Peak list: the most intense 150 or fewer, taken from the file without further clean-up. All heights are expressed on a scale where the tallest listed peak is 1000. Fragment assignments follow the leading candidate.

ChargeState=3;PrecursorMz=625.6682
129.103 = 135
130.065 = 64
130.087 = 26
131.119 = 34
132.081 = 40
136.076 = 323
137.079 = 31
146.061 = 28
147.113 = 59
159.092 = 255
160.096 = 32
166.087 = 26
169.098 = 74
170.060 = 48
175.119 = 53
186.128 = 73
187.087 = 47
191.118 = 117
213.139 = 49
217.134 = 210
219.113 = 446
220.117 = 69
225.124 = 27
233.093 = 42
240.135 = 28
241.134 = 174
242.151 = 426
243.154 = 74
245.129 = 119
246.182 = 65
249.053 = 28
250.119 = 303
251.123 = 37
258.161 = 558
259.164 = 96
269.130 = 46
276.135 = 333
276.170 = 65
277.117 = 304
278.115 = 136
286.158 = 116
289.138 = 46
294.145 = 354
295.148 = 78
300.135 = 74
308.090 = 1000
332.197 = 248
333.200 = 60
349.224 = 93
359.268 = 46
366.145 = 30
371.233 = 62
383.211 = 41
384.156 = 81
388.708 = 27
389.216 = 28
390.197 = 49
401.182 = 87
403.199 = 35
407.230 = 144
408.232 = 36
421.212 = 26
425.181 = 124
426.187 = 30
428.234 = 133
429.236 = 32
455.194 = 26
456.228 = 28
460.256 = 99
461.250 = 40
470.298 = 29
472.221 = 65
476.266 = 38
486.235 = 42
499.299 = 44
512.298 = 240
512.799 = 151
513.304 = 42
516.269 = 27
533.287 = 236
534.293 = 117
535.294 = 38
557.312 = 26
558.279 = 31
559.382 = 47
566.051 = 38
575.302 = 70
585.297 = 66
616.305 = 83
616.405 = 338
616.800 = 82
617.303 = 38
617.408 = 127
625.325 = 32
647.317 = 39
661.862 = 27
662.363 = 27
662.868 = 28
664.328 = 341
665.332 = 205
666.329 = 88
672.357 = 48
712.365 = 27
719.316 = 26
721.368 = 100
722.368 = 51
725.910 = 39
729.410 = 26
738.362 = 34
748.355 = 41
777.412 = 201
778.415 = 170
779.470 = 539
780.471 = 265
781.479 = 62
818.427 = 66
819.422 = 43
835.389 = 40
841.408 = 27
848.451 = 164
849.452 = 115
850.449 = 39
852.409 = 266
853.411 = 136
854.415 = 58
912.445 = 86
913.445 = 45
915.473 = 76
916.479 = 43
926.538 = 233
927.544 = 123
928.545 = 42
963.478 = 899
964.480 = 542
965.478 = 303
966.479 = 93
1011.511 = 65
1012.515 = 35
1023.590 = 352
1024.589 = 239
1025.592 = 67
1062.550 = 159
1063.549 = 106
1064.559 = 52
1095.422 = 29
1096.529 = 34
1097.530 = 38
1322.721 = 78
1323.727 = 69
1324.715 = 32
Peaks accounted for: 779.470 is y7; 1023.590 is y9; 616.405 is y6; 136.076 is immonium Y; 250.119 is a2; 852.409 is b7; 780.471 is y7 iso1; 512.298 is y9^2; 1024.589 is y9 iso1; 926.538 is y8; 665.332 is int. PFYGSL; 512.799 is y9^2 iso1; 853.411 is b7 iso1; 278.115 is b2; 129.103 is y1-18; 428.234 is int. KPAM; 617.408 is y6 iso1; 425.181 is b3; 927.544 is y8 iso1; 721.368 is b6; 1322.721 is y12; 1323.727 is y12 iso1; 1025.592 is y9 iso2; 246.182 is y2; 371.233 is int. GSLL; 781.479 is y7 iso2; 147.113 is y1; 854.415 is b7 iso2; 722.368 is b6 iso1; 559.382 is y5; 359.268 is y3; 513.304 is y9^2 iso2; 928.545 is y8 iso2; 835.389 is b7-17; 725.910 is y13^2; 1097.530 is b9 iso1; 251.123 is a2 iso1; 1096.529 is b9; 429.236 is int. KPAM iso1; 137.079 is immonium Y iso1; 426.187 is b3 iso1; 662.868 is y12^2 iso2; 661.862 is y12^2; 662.363 is y12^2 iso1; 130.087 is y1-17; 421.212 is int. YGSL; 455.194 is int. FYGS
Proposed peptide: NYFKPAMPFYGSLLVK
Match confidence: secure
PTMs: none; Elemental formula: C92H135N19O21S; Bond coverage: 12 of 15; Order not fixed by the main ion series: N1-Y2, P5-A6, S12-L13

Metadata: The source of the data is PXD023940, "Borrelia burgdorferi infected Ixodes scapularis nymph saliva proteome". Proteins were subjected to digestion with trypsin. MS used: Q Exactive.